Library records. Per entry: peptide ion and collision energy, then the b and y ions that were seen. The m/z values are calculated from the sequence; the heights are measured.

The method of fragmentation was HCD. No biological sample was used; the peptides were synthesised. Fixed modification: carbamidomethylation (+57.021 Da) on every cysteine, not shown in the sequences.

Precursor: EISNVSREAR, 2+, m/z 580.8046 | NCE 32
175.1190 (0.36) y1
243.1339 (0.12) b2
246.1561 (1.00) y2
309.6695 (0.01) y5²⁺
359.2037 (0.03) y6²⁺
375.1987 (0.06) y3
416.2252 (0.04) y7²⁺
444.2089 (0.03) b4
459.7412 (0.09) y8²⁺
516.2833 (0.53) y9²⁺
543.2773 (0.04) b5
618.3318 (0.03) y5
717.4002 (0.03) y6
786.4105 (0.09) b7
915.4531 (0.58) b8
918.4752 (0.05) y8
986.4902 (0.16) b9

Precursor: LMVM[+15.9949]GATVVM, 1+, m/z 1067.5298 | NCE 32
245.1318 (0.74) b2
344.2002 (1.00) b3
491.2356 (0.80) b4
619.2942 (0.69) b6
720.3419 (0.83) b7

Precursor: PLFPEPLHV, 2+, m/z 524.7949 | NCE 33
118.0863 (0.01) y1
211.1441 (1.00) b2
255.1452 (0.43) y2
346.1923 (0.15) y6²⁺
358.2125 (0.15) b3
368.2292 (0.03) y3
419.7265 (0.06) y7²⁺
455.2653 (0.01) b4
465.2820 (0.60) y4
584.3079 (0.07) b5
594.3246 (0.05) y5
681.3607 (0.01) b6
691.3774 (0.52) y6
794.4447 (0.03) b7
838.4457 (0.32) y7
951.5298 (0.06) y8

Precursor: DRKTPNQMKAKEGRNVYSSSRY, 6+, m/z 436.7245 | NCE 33
182.0812 (0.49) y1
200.6188 (0.02) b3²⁺
213.1108 (0.03) y3²⁺
251.1426 (0.19) b4²⁺
256.6268 (0.08) y4²⁺
272.1353 (0.06) b2
299.6690 (0.04) b5²⁺
300.1428 (0.02) y5²⁺
338.1823 (0.23) y2
356.6905 (0.11) b6²⁺
390.8731 (0.04) b10³⁺
400.2303 (0.22) b3
425.2143 (1.00) y3
433.5714 (0.15) b11³⁺
476.5856 (0.05) b12³⁺
486.2400 (0.05) b8²⁺
501.2780 (0.14) b4
506.2549 (0.02) y13³⁺
512.2463 (0.83) y4
547.6265 (0.04) b14³⁺
550.2875 (0.08) b9²⁺
585.6408 (0.21) b15³⁺
585.8060 (0.05) b10²⁺
599.2784 (0.56) y5
618.6636 (0.15) b16³⁺
649.8535 (0.02) b11²⁺
673.0181 (0.02) b17³⁺
712.3737 (0.02) b6
971.4727 (0.01) b8

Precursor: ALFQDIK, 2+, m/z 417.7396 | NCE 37
147.1128 (0.72) y1
185.1284 (0.29) b2
260.1969 (1.00) y2
325.6790 (0.01) y5²⁺
332.1969 (0.01) b3
375.2238 (0.43) y3
503.2824 (0.21) y4
650.3508 (0.57) y5
763.4349 (0.03) y6

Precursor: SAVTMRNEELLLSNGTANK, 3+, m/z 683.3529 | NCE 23
131.0815 (0.03) y2²⁺
147.1128 (0.08) y1
159.0764 (0.06) b2
402.7141 (0.07) y8²⁺
459.2562 (0.05) y9²⁺
490.2620 (0.12) y5
509.7347 (0.25) b9²⁺
566.2768 (0.58) b10²⁺
604.3049 (0.22) y6
622.8188 (0.55) b11²⁺
679.3608 (0.16) b12²⁺
691.3369 (1.00) y7
722.8768 (0.14) b13²⁺
804.4210 (0.73) y8
889.4196 (0.14) b8
894.4515 (0.05) b17²⁺
895.9569 (0.31) y16²⁺
917.5051 (0.25) y9
945.4911 (0.07) y17²⁺
1018.4622 (0.31) b9
1131.5463 (0.53) b10
1244.6304 (0.22) b11

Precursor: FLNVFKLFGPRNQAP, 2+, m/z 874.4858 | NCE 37
116.0706 (0.13) y1
187.1077 (0.06) y2
261.1598 (0.63) b2
375.2027 (1.00) b3
474.2711 (0.19) b4
585.3104 (0.04) y5
682.3631 (0.16) y6
739.3846 (0.46) y7
862.5186 (0.08) b7
886.4530 (0.58) y8
999.5370 (0.59) y9
1127.6320 (0.41) y10
1274.7004 (0.51) y11
1373.7688 (0.08) y12
1487.8118 (0.08) y13

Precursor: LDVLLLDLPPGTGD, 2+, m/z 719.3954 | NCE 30
134.0448 (0.03) y1
191.0663 (0.08) y2
229.1183 (0.07) b2
292.1139 (0.02) y3
328.1867 (0.24) b3
441.2708 (0.21) b4
446.1881 (0.15) y5
543.2409 (1.00) y6
554.3548 (0.12) b5
656.3250 (0.04) y7
667.4389 (0.05) b6
782.4658 (0.10) b7
884.4360 (0.02) y9
895.5499 (0.02) b8

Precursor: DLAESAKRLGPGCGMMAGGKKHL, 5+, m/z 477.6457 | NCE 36
132.1019 (0.67) y1
229.1183 (0.54) b2
269.1608 (1.00) y2
281.1619 (0.05) y8³⁺
291.6897 (0.07) y5²⁺
300.1554 (0.07) b3
320.2005 (0.34) y6²⁺
355.7190 (0.43) y7²⁺
397.1928 (0.03) y11³⁺
397.2558 (0.19) y3
399.2192 (0.02) b12³⁺
421.2393 (0.48) y8²⁺
448.5509 (0.03) y13³⁺
486.7595 (0.10) y9²⁺
515.2703 (0.37) y10²⁺
521.2880 (0.06) b10²⁺
525.3508 (0.02) y4
582.3722 (0.10) y5
595.2856 (0.08) y11²⁺
599.9847 (0.08) y17³⁺
623.6638 (0.04) y18³⁺
623.7963 (0.14) y12²⁺
639.3937 (0.53) y6
652.6744 (0.29) y19³⁺
672.3227 (0.05) y13²⁺
695.6887 (0.09) y20³⁺
706.8512 (0.04) b14²⁺
710.4308 (0.47) y7
715.3621 (0.04) b7
719.3677 (0.03) y21³⁺
841.4713 (0.16) y8
1029.5332 (0.02) y10

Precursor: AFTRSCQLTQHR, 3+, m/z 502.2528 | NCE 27
175.1190 (0.12) y1
219.1128 (0.16) b2
271.1457 (0.04) y4²⁺
312.1779 (0.04) y2
426.1951 (0.05) b7²⁺
440.2365 (0.21) y3
541.2841 (0.47) y4
593.2989 (0.06) y9²⁺
643.8228 (1.00) y10²⁺
654.3682 (0.19) y5
717.3569 (0.23) y11²⁺
723.3243 (0.06) b6
851.3829 (0.18) b7
964.4669 (0.05) b8

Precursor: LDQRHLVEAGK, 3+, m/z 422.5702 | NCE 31
147.1128 (1.00) y1
204.1343 (0.26) y2
275.1714 (0.39) y3
325.6721 (0.24) b5²⁺
382.2141 (0.43) b6²⁺
404.2140 (0.17) y4
496.2696 (0.39) b8²⁺
503.2824 (0.44) y5
513.2780 (0.34) b4
519.2961 (0.63) y9²⁺
576.8096 (0.76) y10²⁺
650.3369 (0.49) b5

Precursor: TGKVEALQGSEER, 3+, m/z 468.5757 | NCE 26
159.0764 (0.01) b2
175.1190 (0.05) y1
260.6217 (0.02) y4²⁺
287.1714 (0.02) b3
289.1324 (0.02) y5²⁺
293.6634 (0.05) b6²⁺
304.1616 (0.11) y2
350.2054 (0.07) b7²⁺
353.1617 (0.05) y6²⁺
386.2398 (0.03) b4
409.7038 (0.01) y7²⁺
414.2347 (0.05) b8²⁺
433.2041 (0.07) y3
442.7455 (0.01) b9²⁺
515.2824 (0.05) b5
520.2361 (0.12) y4
577.2576 (1.00) y5
586.3195 (0.63) b6
615.3041 (0.02) b12²⁺
623.3253 (0.01) y11²⁺
651.8361 (0.02) y12²⁺
699.4036 (0.32) b7
705.3162 (0.33) y6
827.4622 (0.01) b8
884.4836 (0.01) b9

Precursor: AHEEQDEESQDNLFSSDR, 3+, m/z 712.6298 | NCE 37
175.1190 (0.43) y1
209.1033 (0.47) b2
290.1459 (0.05) y2
338.1459 (0.32) b3
355.6407 (0.03) b6²⁺
377.1779 (0.16) y3
420.1619 (0.02) b7²⁺
464.2100 (0.66) y4
467.1885 (0.22) b4
484.6832 (0.02) b8²⁺
595.2471 (0.18) b5
611.2784 (1.00) y5
649.7420 (0.01) b11²⁺
710.2740 (0.38) b6
724.3624 (0.24) y6
763.3055 (0.01) b13²⁺
838.4053 (0.29) y7
953.4323 (0.29) y8
968.3592 (0.24) b8
1055.3912 (0.05) b9
1081.4908 (0.06) y9
1168.5229 (0.06) y10
1183.4498 (0.01) b10
1412.5197 (0.03) b12

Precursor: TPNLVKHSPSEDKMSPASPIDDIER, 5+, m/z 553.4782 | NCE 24
175.1190 (0.04) y1
199.1077 (0.01) b2
209.1264 (0.01) y3²⁺
266.6399 (0.02) y4²⁺
304.1616 (0.11) y2
324.1534 (0.03) y5²⁺
327.2027 (0.01) b6²⁺
417.2456 (0.12) y3
426.2347 (0.01) b4
429.2218 (0.24) y7²⁺
439.2481 (0.02) b8²⁺
472.7378 (0.02) y8²⁺
525.3031 (0.01) b5
531.2905 (0.01) b10²⁺
532.2725 (0.18) y4
551.2751 (0.03) b15³⁺
568.2700 (0.02) y15³⁺
583.6260 (0.01) b16³⁺
595.8118 (0.01) b11²⁺
600.2988 (0.01) y11²⁺
607.3051 (0.20) b17³⁺
629.6315 (0.01) y17³⁺
636.3157 (1.00) b18³⁺
647.2995 (0.93) y5
653.3253 (0.03) b12²⁺
668.6667 (0.11) b19³⁺
706.3614 (0.03) b20³⁺
744.7037 (0.03) b21³⁺
760.3835 (0.08) y6
782.8931 (0.01) b14²⁺
783.0460 (0.05) b22³⁺
826.4091 (0.02) b15²⁺
851.9012 (0.01) y15²⁺
857.4363 (0.06) y7
874.9354 (0.01) b16²⁺
877.4890 (0.01) b8
910.4540 (0.02) b17²⁺
953.9700 (0.04) b18²⁺